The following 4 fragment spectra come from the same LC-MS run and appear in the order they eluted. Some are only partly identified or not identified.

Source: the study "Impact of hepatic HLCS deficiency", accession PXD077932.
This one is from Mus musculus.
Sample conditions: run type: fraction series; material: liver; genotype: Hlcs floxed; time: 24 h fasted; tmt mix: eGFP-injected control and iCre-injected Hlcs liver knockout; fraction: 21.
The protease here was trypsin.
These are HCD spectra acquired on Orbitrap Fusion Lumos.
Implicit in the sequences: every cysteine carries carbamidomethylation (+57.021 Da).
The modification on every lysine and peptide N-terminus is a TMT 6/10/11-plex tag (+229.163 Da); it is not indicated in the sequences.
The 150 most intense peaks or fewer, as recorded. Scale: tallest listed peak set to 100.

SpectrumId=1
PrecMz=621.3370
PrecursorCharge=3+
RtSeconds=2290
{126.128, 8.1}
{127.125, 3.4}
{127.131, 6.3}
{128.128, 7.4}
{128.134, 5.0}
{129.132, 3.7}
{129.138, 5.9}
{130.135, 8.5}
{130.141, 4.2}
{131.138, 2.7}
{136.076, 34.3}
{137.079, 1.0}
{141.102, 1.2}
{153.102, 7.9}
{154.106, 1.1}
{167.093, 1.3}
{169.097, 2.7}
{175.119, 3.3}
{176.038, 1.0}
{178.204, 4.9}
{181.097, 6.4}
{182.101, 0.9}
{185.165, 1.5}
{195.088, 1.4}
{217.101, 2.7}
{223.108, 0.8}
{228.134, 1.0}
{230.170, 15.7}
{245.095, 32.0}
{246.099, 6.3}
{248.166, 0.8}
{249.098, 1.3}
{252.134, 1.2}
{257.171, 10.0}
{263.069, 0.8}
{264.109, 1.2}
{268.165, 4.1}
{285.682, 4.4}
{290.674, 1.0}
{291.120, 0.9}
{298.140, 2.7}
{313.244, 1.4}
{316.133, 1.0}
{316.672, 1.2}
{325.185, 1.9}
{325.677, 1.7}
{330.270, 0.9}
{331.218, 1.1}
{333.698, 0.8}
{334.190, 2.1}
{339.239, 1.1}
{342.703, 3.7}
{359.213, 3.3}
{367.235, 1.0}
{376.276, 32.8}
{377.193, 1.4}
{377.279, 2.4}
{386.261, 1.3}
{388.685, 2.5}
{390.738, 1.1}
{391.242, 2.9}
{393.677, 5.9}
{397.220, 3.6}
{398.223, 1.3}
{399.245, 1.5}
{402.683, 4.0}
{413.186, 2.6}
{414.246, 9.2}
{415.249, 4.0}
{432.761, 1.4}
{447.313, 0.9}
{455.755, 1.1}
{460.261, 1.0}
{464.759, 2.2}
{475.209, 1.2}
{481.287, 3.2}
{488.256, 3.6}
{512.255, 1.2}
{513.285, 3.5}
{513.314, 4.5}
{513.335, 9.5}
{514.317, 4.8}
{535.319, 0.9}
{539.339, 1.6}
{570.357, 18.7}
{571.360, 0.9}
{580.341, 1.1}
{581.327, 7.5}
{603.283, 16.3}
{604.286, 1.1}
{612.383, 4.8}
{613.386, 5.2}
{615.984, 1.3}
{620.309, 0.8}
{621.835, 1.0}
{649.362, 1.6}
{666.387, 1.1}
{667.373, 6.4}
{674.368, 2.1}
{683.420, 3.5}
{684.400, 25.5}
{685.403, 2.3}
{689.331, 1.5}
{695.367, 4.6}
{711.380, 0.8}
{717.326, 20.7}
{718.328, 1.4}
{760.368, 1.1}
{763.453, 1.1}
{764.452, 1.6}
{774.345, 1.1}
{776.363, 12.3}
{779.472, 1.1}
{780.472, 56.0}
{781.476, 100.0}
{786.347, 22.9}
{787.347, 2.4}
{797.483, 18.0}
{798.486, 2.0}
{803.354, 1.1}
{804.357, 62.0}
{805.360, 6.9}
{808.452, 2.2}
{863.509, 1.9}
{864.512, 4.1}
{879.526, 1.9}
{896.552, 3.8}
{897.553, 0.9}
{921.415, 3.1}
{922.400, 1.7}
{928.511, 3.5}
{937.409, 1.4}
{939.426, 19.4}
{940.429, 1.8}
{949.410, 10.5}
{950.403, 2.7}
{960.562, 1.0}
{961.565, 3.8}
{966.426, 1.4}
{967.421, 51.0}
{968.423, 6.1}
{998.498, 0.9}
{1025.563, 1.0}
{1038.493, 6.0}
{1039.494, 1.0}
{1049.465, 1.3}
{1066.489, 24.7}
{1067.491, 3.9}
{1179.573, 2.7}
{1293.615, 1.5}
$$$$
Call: no peptide assigned

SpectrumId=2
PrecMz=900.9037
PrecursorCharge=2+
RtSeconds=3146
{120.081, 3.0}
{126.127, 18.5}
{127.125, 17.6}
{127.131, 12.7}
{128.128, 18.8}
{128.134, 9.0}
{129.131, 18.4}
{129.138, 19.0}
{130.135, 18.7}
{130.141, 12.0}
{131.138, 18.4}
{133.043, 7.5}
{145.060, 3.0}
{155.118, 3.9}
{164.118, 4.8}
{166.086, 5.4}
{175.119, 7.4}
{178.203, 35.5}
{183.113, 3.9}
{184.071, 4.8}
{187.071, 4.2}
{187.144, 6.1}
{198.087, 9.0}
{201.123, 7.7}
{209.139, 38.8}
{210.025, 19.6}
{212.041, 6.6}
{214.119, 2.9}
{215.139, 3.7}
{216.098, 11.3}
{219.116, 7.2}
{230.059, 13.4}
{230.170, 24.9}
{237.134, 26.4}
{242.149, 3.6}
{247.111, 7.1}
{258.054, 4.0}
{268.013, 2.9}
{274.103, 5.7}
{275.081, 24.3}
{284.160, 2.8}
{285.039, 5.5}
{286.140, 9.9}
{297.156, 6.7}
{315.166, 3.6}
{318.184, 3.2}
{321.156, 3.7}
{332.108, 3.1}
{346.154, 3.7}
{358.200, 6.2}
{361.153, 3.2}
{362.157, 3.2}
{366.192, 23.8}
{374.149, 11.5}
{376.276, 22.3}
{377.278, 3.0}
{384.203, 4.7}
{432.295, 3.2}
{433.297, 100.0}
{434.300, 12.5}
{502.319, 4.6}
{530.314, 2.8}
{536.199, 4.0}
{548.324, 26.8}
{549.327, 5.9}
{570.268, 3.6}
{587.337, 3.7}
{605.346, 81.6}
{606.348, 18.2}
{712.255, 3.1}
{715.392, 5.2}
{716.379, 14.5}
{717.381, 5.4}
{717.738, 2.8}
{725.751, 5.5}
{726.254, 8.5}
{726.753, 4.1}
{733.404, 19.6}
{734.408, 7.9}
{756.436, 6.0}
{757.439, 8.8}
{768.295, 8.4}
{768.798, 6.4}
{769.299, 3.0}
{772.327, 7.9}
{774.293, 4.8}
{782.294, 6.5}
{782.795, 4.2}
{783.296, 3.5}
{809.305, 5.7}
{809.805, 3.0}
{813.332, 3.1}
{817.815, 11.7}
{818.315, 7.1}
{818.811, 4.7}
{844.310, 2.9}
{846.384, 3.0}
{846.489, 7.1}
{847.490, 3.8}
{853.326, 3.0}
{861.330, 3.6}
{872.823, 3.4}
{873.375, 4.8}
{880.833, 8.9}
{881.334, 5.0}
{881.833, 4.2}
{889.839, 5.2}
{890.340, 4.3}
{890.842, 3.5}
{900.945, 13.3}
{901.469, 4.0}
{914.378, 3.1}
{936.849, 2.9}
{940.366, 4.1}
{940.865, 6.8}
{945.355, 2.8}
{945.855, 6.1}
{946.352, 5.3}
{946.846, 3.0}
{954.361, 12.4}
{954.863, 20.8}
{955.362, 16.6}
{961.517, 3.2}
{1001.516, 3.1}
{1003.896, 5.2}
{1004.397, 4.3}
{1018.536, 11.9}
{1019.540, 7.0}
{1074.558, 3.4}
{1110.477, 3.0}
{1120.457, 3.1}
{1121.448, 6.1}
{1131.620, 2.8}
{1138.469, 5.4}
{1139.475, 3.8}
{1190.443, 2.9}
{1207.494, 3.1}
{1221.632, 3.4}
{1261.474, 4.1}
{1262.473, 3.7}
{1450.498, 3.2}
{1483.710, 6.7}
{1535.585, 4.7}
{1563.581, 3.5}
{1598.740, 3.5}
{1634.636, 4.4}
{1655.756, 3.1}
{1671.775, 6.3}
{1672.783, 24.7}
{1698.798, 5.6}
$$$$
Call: none found

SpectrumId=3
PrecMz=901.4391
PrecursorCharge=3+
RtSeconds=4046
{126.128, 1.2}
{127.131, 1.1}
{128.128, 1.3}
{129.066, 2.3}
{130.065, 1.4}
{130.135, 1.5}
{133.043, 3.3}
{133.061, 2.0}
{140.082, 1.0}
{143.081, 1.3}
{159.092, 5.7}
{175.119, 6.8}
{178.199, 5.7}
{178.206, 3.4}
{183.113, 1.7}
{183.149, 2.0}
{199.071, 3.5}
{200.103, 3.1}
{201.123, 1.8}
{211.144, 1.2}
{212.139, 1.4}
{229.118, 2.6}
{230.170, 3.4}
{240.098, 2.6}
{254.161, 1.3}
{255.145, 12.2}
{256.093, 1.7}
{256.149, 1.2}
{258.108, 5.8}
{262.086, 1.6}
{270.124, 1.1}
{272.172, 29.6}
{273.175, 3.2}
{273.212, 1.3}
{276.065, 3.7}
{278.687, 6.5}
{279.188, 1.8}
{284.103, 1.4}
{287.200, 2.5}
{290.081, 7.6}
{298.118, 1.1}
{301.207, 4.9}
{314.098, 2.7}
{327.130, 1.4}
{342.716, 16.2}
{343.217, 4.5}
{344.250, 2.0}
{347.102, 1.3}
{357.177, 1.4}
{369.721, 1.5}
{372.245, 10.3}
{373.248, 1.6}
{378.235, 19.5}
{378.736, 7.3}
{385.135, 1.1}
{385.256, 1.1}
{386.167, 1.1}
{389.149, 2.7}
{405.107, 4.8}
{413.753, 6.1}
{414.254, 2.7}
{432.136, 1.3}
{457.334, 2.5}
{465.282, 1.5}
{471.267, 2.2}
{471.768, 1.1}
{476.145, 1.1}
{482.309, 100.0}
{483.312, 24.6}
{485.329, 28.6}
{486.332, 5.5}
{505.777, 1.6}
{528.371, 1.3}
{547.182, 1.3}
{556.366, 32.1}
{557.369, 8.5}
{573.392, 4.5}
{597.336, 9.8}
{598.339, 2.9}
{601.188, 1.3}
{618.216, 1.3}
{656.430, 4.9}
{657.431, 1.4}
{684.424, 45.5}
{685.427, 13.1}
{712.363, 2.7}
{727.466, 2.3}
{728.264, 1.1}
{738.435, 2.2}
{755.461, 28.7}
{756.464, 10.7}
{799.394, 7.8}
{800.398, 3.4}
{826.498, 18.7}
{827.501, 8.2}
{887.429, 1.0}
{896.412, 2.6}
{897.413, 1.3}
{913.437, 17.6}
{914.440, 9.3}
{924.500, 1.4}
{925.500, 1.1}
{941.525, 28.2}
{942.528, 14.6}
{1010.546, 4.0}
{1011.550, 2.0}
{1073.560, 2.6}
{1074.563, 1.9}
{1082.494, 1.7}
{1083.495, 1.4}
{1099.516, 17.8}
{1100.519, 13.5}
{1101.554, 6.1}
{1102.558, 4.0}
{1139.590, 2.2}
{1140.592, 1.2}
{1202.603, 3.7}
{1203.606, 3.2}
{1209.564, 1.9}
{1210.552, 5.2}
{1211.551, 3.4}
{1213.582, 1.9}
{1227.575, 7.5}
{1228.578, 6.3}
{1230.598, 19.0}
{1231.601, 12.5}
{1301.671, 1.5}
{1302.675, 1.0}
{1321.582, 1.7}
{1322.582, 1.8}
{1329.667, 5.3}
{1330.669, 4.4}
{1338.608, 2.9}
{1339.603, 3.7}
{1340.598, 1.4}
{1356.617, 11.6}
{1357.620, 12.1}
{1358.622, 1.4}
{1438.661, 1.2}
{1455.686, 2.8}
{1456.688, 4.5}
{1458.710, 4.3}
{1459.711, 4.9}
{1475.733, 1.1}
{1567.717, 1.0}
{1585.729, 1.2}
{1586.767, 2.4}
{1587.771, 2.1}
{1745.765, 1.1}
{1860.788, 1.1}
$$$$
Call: not identified

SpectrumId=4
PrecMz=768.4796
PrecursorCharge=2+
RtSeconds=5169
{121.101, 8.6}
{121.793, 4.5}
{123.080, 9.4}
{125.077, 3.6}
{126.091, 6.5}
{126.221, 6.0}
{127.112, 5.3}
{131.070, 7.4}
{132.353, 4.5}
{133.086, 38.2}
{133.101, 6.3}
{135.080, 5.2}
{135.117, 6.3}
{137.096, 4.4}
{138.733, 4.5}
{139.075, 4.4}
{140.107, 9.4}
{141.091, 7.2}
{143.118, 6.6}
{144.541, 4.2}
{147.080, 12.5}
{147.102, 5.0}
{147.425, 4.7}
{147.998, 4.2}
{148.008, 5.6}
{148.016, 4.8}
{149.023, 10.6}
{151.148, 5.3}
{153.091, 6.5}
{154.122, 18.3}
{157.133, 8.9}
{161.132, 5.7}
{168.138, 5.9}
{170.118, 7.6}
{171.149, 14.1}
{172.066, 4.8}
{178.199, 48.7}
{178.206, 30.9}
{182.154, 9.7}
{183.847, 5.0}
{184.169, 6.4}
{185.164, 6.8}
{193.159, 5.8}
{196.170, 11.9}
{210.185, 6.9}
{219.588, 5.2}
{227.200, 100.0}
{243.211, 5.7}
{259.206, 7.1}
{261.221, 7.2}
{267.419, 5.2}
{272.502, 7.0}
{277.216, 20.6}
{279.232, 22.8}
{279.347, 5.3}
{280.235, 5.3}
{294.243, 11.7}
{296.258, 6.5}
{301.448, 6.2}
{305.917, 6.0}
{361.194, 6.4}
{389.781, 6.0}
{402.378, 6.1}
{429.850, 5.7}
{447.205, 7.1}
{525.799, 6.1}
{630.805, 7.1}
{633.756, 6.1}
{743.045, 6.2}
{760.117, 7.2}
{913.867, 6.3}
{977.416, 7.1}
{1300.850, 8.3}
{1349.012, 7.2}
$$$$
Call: no peptide assigned